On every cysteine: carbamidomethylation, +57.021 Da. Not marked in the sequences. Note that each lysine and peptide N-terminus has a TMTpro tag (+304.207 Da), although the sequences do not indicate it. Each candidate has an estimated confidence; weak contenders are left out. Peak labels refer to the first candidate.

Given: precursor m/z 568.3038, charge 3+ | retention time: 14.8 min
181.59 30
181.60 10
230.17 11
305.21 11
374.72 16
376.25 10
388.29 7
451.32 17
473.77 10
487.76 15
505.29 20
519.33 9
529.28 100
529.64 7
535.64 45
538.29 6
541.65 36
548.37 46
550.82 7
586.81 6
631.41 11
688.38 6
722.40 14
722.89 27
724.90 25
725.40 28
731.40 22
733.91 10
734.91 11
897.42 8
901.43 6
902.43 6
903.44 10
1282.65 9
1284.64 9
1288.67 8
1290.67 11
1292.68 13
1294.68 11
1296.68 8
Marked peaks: 451.32 y(1)+, 548.37 y(2)+, 376.25 b(1)+, 505.29 b(2)+, 374.72 b(4)++, 487.76 b(6)++, 631.41 y(3)-H3PO4+, 550.82 y(7)-H3PO4++, 731.40 b(4)-NH3+, 529.28 b(7)-H3PO4++, 535.64 precursor-H3PO4+++, 305.21 cleaved tag
Best hit: AESRPET[Phospho]PK
Posterior probability: 99%
Calculated monoisotopic mass: 1701.8948 Da
Precursor mass error: -3.1 ppm
Bond coverage: 6 of 8
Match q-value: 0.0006
From protein: Nipped-B-like protein (Nipbl, Q6KCD5)
Organism: Mus musculus
Order not fixed by the main ion series: S3-R4, P5-E6

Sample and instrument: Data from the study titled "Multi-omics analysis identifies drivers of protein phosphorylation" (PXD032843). In terms of species, the sample is from Mus musculus. The sample: strain: Collaborative Cross strains (mixed in multiplex); material: heart; treatment: fasted 6 hours; extract: Fe-NTA phosphopeptide enrichment; multiplexed samples: male and female mice of 58 Collaborative Cross strains plus pooled reference. Proteins were cut into peptides with trypsin. For these spectra the fragmentation method was HCD.